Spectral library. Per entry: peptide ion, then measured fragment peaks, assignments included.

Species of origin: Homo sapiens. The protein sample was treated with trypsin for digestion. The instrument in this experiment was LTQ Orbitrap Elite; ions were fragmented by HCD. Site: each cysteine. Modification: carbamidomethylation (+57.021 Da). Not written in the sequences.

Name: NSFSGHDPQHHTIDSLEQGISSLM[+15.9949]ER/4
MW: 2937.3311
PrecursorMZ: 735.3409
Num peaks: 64
101.071 22 immonium Q
102.055 17 immonium E
110.071 11 immonium H
120.081 7 immonium F
129.067 9
129.102 12
143.118 12
173.130 7 internal SL-CO
174.089 7 a2
175.119 10 y1
186.089 9 internal QG
201.125 7 internal SL
202.084 8 b2
240.100 6
279.137 8
387.198 6 y3-CH4SO
451.203 8 y3
542.249 8
564.280 12 y4
587.324 8
622.773 7
651.312 27 y5
652.327 8
673.802 8
674.347 46 y6-CH4SO
702.340 7
730.348 9
738.344 100 y6
745.289 18 b7
787.355 8
787.446 7
787.841 15
821.851 23 b15-H2O 2+
822.351 26 b15-NH3 2+
830.859 28 b15 2+
831.359 34 b15 2+ iso1
844.451 15 y8-CH4SO
845.468 7
851.429 11 y7
864.919 7
865.408 6
873.410 10
873.911 13
878.397 11 b16-H2O 2+
878.903 23 b16-H2O 2+ iso1
887.401 14 b16 2+
887.904 22 b16 2+ iso1
908.450 30 y8
943.948 10
944.429 8
951.923 25 b17 2+
952.423 48 b17 2+ iso1
953.448 8
960.965 7
1015.973 8
1035.980 8
1036.468 18
1037.520 6
1044.464 16 b19 2+
1044.965 37 b19 2+ iso1
1082.519 7
1083.492 21
1244.515 10 b11
1245.560 7
Match probability: 0.99

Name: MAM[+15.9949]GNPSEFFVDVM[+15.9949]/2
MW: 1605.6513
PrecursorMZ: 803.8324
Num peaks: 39
102.055 4 immonium E
120.081 33 immonium F
149.026 6
166.053 100 y1
166.087 3
187.107 6 internal VD-CO
201.123 6 y2-CH4SO
203.085 3 b2
215.102 7 internal VD
222.091 6
247.143 5 internal FV
265.121 35 y2
295.144 6 internal FF
314.135 8 internal PSE
319.108 6 internal M[+15.9949]GN
350.121 7 b3
362.139 3 y3-H2O
362.171 8 internal FVD
380.149 11 y3
390.143 4 internal AM[+15.9949]GN
408.654 4
457.186 4 b5-CH4SO
461.200 10 y4-H2O
476.164 4
504.158 6 b5-NH3
509.243 4 internal FFVD
521.183 15 b5
580.280 4
608.270 10 y5-H2O
707.349 4
816.309 5 b8-H2O
822.368 16
834.313 18 b8
917.387 3 b9-CH4SO
964.378 4
981.377 18 b9
1128.470 5
1227.545 5
1441.646 7
Match probability: 0.90
Not ruled out: M[+15.9949]AMGNPSEFFVDVM[+15.9949] (0.05)